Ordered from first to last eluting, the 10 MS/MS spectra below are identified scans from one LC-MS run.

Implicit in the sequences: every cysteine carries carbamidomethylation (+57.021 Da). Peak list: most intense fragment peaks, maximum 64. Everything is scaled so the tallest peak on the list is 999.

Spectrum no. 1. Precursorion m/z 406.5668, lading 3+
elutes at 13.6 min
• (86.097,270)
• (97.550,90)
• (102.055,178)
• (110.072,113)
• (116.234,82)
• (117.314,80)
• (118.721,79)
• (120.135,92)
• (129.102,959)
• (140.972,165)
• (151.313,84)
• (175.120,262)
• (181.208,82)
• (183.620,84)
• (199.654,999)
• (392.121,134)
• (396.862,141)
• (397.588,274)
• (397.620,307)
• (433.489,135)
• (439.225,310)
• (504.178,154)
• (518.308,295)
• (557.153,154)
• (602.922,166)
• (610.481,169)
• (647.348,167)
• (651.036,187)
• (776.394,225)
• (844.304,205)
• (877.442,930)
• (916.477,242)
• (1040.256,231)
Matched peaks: y(1) = 175.120; y(4) = 518.308; y(5) = 647.348; y(6) = 776.394; y(7) = 877.442; y(7)^2 = 439.225; imm L/I = 86.097; imm E = 102.055
Assignment: KIVTEENTKR
Confidence: 0.99
Next best: -

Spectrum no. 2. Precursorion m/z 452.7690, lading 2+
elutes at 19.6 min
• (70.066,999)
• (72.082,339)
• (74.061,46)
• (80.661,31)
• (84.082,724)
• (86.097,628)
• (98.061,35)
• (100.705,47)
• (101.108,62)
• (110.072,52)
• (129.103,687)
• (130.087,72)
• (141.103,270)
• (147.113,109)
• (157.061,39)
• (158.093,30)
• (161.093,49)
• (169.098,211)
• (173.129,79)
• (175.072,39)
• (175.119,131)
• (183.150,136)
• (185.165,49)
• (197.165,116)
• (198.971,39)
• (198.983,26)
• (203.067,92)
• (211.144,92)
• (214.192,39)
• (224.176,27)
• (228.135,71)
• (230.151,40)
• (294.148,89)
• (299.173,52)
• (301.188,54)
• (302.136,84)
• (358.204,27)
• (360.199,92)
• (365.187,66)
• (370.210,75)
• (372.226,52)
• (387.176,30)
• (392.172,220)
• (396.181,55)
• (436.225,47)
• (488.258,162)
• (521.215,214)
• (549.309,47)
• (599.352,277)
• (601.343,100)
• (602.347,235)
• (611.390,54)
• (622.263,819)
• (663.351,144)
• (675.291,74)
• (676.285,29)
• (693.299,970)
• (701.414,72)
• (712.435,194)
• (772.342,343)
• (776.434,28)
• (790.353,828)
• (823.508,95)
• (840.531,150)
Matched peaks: y(1) = 147.113; y(2) = 294.148; y(3) = 365.187; y(4) = 436.225; y(5) = 549.309; y(6) = 663.351; y(7) = 776.434; b(6) = 611.390; y(1)-18 = 129.103; y(1)-17 = 130.087; y(2)-64 = 230.151; y(3)-64 = 301.188; y(4)-64 = 372.226; y(6)-64 = 599.352; y(7)-64 = 712.435; b(2)-18 = 224.176; a(1) = 101.108; a(2) = 214.192; imm K-17 = 84.082; imm L/I = 86.097
Assignment: KINLAAM(+15.99)K
Confidence: 0.90
Next best: -
Likely also present: LPATEGCR, charge 2, m/z 452.22; its peaks: y(1) = 175.119; b(2) = 211.144; y(3) = 392.172; y(4) = 521.215; y(5) = 622.263; y(6) = 693.299; y(7) = 790.353

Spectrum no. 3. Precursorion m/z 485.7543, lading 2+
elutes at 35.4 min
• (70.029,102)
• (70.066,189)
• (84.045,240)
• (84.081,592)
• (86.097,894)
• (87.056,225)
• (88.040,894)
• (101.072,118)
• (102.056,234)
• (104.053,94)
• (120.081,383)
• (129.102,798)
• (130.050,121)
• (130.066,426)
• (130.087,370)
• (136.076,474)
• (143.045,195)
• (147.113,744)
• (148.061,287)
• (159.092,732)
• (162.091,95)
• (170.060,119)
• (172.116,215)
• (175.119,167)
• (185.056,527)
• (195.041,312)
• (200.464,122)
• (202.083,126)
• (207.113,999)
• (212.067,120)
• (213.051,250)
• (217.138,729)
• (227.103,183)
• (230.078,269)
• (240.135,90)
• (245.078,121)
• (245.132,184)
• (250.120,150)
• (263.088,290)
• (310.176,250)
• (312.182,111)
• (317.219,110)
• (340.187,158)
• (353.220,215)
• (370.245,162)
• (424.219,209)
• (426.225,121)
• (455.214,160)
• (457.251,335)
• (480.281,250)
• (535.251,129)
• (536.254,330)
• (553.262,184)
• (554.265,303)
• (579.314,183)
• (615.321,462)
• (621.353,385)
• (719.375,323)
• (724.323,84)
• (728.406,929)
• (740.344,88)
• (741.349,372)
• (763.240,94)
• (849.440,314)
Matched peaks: y(1) = 147.113; y(3) = 317.219; y(4) = 480.281; y(1)-18 = 129.102; y(1)-17 = 130.087; y(6)-17 = 719.375; a(2) = 207.113; imm Q-17 = 84.045; imm K-17 = 84.081; imm L/I = 86.097; imm Q = 101.072; imm F = 120.081; imm Y = 136.076
Assignment: SFQQYGIK
Confidence: 0.90
Next best: -

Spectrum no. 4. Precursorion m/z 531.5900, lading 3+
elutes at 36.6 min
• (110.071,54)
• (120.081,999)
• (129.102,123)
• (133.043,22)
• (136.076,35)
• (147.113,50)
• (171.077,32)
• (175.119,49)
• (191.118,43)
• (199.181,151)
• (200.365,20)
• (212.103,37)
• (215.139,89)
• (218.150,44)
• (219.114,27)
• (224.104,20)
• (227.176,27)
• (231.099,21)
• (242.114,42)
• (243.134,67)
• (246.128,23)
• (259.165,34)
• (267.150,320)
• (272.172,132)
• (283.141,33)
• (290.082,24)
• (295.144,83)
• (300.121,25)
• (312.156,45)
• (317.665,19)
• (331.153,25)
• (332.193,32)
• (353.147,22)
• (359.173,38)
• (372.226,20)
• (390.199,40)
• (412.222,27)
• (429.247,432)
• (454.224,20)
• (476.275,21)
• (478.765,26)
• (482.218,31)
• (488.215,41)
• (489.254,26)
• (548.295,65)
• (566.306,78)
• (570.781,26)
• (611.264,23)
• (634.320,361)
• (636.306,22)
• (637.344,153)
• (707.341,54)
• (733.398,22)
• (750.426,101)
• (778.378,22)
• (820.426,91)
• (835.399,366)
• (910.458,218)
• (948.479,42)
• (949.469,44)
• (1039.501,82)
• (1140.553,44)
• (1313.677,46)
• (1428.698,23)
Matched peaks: y(1) = 147.113; y(2) = 218.150; y(3) = 332.193; y(4) = 429.247; y(5) = 566.306; y(6) = 637.344; y(7) = 750.426; y(8) = 910.458; y(9) = 1039.501; y(10) = 1140.553; y(10)^2 = 570.781; b(2) = 295.144; y(1)-18 = 129.102; y(4)-17 = 412.222; y(7)-17 = 733.398; a(2) = 267.150; int FA-28 = 191.118; int PN = 212.103; int FA = 219.114; int TE = 231.099; int PNA = 283.141; int EC = 290.082; int CIAH = 482.218; imm H = 110.071; imm F = 120.081; imm C(cam) = 133.043
Assignment: FFASTECIAHPNAK
Confidence: 0.99
Next best: -
Likely also present: IESVPFNEK, charge 2, m/z 531.78; its peaks: b(2) = 243.134; y(3) = 390.199; y(5) = 634.320; y(7) = 820.426; y(8) = 949.469

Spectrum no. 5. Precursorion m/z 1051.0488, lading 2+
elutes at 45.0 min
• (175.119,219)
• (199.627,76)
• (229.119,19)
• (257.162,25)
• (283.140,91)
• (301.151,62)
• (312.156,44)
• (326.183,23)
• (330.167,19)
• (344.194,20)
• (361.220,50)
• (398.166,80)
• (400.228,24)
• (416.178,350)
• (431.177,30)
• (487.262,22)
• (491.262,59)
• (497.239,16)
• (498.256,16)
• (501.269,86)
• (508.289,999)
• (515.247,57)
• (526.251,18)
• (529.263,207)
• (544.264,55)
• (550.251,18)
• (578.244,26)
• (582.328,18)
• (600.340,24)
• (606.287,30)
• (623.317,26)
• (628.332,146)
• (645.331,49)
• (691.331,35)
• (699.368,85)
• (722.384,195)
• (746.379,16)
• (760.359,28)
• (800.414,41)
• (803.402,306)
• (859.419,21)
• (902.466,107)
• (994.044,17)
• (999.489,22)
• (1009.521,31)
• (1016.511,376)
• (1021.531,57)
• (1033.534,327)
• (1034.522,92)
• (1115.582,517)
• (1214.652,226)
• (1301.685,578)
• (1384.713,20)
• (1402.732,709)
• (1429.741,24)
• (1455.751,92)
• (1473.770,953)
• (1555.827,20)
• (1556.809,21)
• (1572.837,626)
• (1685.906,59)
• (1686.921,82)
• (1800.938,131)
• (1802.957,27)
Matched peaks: y(1) = 175.119; y(4) = 400.228; y(5) = 487.262; y(7) = 645.331; y(8) = 746.379; y(9) = 803.402; y(10) = 902.466; y(11) = 1016.511; y(12) = 1115.582; y(13) = 1214.652; y(14) = 1301.685; y(15) = 1402.732; y(16) = 1473.770; y(17) = 1572.837; y(18) = 1685.906; y(19) = 1800.938; b(3) = 301.151; b(4) = 416.178; b(5) = 529.263; b(6) = 628.332; b(7) = 699.368; b(8) = 800.414; y(3)-17 = 326.183; y(11)-17 = 999.489; y(15)-18 = 1384.713; y(16)-18 = 1455.751; b(3)-18 = 283.140; b(4)-18 = 398.166; a(5) = 501.269; a(6) = 600.340; int DI = 229.119; y(18)+i = 1686.921
Assignment: DGKDIVATSVVNVGTGTSGPAR
Confidence: 0.99
Next best: -

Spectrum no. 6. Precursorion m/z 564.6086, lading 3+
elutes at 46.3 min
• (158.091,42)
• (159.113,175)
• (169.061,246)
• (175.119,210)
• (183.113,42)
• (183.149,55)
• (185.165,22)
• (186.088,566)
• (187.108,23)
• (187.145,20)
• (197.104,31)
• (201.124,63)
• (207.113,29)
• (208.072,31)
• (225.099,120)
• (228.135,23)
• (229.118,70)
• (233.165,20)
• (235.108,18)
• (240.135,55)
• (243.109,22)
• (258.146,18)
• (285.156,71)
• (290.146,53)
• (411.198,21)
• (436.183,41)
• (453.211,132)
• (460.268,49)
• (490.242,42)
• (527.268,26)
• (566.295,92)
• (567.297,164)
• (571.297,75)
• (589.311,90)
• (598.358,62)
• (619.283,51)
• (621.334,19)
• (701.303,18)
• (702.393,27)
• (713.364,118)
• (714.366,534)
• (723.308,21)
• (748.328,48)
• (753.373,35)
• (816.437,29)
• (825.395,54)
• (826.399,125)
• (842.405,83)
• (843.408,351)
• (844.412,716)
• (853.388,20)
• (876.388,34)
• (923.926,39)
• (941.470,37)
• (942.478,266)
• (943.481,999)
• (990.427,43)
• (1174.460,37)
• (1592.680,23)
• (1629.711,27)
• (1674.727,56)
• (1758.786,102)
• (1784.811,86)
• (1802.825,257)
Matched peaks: y(1) = 175.119; y(3) = 460.268; y(4) = 589.311; y(5) = 702.393; y(6) = 816.437; b(4) = 490.242; b(5) = 619.283; b(6) = 748.328; b(7) = 876.388; b(8) = 990.427; y(1)-17 = 158.091; y(4)-18 = 571.297; b(11)-17^2 = 701.303
Assignment: ARFDEEQNIEWVR
Confidence: 0.90
Next best: -
Likely also present: GQVEFLYDR, charge 2, m/z 563.78; its peaks: b(2) = 186.088; b(3) = 285.156; y(2) = 290.146; y(3) = 453.211; y(4) = 566.295; y(5) = 713.364; y(6) = 842.405; y(7) = 941.470

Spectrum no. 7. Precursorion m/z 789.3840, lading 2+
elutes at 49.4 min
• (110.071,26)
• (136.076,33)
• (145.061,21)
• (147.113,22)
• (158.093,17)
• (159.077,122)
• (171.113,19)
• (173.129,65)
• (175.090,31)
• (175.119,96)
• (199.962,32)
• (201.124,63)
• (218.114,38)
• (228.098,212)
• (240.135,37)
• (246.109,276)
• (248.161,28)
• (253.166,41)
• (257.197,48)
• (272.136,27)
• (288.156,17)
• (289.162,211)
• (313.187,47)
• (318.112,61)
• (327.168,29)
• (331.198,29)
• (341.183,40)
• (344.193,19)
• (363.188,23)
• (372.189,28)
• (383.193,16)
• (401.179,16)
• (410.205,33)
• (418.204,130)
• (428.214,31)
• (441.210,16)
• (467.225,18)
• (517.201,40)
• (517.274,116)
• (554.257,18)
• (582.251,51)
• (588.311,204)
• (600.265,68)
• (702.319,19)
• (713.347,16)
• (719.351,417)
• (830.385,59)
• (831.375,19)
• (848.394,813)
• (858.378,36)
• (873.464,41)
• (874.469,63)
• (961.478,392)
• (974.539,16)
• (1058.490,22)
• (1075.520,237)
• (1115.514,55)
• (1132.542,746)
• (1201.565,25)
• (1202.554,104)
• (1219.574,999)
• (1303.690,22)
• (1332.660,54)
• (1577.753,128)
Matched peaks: y(1) = 175.119; y(2) = 289.162; y(3) = 418.204; y(4) = 517.274; y(5) = 588.311; y(6) = 719.351; y(7) = 848.394; y(8) = 961.478; y(9) = 1075.520; y(10) = 1132.542; y(11) = 1219.574; y(12) = 1332.660; b(2) = 159.077; b(3) = 246.109; y(1)-17 = 158.093; y(2)-17 = 272.136; y(3)-17 = 401.179; y(6)-17 = 702.319; y(7)-18 = 830.385; y(7)-17 = 831.375; y(9)-17 = 1058.490; y(10)-17 = 1115.514; y(11)-18 = 1201.565; y(11)-17 = 1202.554; b(3)-18 = 228.098; b(4)-18 = 341.183; b(5)-18 = 428.214; b(7)-17 = 600.265; b(8)-17 = 713.347; a(3) = 218.114; precursor = 1577.753; int GS = 145.061; int AV = 171.113; int SL-28 = 173.129; int SL = 201.124; int SLS = 288.156; int LSGN = 372.189
Assignment: TGSLSGNIEMAVENR
Confidence: 0.99
Next best: -

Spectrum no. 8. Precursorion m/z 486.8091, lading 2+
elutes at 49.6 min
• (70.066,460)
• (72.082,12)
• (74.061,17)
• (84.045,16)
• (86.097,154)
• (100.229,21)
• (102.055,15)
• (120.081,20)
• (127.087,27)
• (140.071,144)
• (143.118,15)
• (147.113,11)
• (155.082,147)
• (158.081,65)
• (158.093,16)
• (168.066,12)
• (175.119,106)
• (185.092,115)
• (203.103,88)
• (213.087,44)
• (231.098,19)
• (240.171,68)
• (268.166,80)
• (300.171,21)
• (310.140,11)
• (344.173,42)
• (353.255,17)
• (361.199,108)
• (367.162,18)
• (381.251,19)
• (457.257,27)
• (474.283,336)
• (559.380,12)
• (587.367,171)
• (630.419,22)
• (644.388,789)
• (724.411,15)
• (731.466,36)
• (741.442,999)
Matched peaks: y(1) = 147.113; y(5) = 559.380; y(6) = 630.419; y(7) = 731.466; imm V = 72.082; imm T = 74.061; imm L/I = 86.097
Assignment: AGLTAVISIK
Confidence: 0.90
Next best: -
Likely also present: ETPGILWR, charge 2, m/z 486.27; its peaks: y(1) = 175.119; b(2) = 231.098; y(2) = 361.199; y(3) = 474.283; y(4) = 587.367; y(5) = 644.388; y(6) = 741.442

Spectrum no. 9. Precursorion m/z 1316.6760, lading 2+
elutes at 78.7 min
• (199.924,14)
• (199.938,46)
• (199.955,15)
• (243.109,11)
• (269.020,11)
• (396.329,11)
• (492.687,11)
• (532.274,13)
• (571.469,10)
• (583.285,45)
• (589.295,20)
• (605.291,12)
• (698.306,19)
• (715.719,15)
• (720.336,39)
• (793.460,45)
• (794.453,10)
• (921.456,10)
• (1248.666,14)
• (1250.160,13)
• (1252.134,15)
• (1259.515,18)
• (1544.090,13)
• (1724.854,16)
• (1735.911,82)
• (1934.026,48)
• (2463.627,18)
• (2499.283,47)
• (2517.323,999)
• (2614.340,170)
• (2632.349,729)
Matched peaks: y(7) = 793.460; y(15) = 1735.911; y(22) = 2517.323; b(5) = 583.285; b(6) = 698.306; b(15) = 1724.854; y(22)-18 = 2499.283; y(22)-18^2 = 1250.160; precursor = 2632.349
Assignment: DPVRDDAKPFLMPIEDIFTISGR
Confidence: 0.90
Next best: -

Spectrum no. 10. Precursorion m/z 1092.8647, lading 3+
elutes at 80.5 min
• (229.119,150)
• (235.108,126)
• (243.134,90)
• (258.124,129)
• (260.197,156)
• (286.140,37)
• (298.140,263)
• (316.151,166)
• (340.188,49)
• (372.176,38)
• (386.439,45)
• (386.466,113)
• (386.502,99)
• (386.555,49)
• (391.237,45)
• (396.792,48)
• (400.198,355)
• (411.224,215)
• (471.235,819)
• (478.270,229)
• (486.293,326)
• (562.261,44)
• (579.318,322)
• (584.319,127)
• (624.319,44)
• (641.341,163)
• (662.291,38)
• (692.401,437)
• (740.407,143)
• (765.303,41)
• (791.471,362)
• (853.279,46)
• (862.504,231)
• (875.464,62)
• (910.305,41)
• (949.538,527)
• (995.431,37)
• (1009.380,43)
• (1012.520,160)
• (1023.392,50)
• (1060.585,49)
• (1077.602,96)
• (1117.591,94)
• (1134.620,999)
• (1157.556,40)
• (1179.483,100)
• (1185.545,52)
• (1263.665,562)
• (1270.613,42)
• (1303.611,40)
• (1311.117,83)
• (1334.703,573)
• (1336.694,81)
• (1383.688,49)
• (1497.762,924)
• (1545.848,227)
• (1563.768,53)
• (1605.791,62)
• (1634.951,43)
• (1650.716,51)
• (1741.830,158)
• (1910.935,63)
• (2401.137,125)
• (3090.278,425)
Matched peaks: y(2) = 260.197; y(4) = 486.293; y(7) = 875.464; y(8) = 1012.520; y(11) = 1383.688; y(14) = 1741.830; y(19)^2 = 1157.556; y(20) = 2401.137; y(22)^2 = 1311.117; b(2) = 229.119; b(3) = 316.151; b(3)-18 = 298.140; b(4)-18 = 411.224
Assignment: DISLLNGYSEICGITQEELEHNFQPEIK
Confidence: 0.90
Next best: -

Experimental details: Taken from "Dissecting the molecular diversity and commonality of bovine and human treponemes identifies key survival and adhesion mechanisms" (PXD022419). Conditions of this sample: organism: Treponema phagedenis; material: cell pellet. Digestion was done with trypsin. MS instrument: Q Exactive.